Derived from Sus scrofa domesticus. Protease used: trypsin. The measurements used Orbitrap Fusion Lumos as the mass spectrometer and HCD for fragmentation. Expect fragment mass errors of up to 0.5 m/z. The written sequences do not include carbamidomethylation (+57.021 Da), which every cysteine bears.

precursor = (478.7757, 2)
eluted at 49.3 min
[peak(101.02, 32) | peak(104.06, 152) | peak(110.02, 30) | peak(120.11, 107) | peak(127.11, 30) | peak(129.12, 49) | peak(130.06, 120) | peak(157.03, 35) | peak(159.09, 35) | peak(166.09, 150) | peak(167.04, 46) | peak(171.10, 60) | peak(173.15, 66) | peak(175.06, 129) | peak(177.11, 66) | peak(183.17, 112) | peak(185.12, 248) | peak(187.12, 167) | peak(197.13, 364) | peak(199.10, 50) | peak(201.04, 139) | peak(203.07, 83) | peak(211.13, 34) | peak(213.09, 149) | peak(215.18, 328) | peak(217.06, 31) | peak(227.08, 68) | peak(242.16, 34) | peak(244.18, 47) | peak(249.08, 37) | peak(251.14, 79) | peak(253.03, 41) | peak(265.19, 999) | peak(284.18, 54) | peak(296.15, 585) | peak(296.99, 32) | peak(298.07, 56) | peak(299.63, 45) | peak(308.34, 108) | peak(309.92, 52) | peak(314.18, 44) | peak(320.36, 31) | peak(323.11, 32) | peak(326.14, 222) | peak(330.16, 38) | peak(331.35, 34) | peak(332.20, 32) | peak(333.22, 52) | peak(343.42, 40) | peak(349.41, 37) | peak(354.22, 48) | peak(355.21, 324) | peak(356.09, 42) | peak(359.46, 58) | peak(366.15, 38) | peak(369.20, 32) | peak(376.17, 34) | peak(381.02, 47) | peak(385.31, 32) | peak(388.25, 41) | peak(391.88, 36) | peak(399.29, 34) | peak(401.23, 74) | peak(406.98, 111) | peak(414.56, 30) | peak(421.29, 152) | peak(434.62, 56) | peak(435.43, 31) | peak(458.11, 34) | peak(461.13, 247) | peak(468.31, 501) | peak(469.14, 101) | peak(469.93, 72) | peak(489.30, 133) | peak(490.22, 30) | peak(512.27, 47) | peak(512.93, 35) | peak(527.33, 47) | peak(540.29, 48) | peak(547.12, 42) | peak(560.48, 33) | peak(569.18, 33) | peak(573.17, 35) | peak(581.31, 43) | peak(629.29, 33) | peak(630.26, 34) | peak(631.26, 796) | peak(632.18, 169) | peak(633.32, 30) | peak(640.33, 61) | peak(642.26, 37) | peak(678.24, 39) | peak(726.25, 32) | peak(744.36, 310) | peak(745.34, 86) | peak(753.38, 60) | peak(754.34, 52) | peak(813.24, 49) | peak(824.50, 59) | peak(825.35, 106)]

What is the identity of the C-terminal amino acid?
Residue: arginine (R).

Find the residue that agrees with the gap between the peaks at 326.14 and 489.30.
Gap 163.16: tyrosine (Y), residue mass 163.06.

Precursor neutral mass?
955.537 Da, obtained as 2 × (m/z − 1.00728).

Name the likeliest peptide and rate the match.
DPLYIGLR[Label:13C(6)15N(4)] (0.99)

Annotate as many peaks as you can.
y(1) or a(2) at 185.12 | b(2) at 213.09 | b(3) at 326.14 | y(3) at 355.21 | y(3) M+1 at 356.09 | y(7)++ at 421.29 | y(4) at 468.31 | y(4) M+1 at 469.14 | b(4) at 489.30 | b(4) M+1 at 490.22 | y(5) at 631.26 | y(5) M+1 at 632.18 | y(6) at 744.36 | y(6) M+1 at 745.34 | y(7)-NH3 at 824.50

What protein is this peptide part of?
NADP-dependent malic enzyme (ME1, Q29558), residues 191 to 198 (not unique: other genes encoding it, 8).

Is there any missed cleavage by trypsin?
The peptide contains none.

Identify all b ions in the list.
b2, b3 and b4.

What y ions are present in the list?
y3, y4, y5, y6 and y7.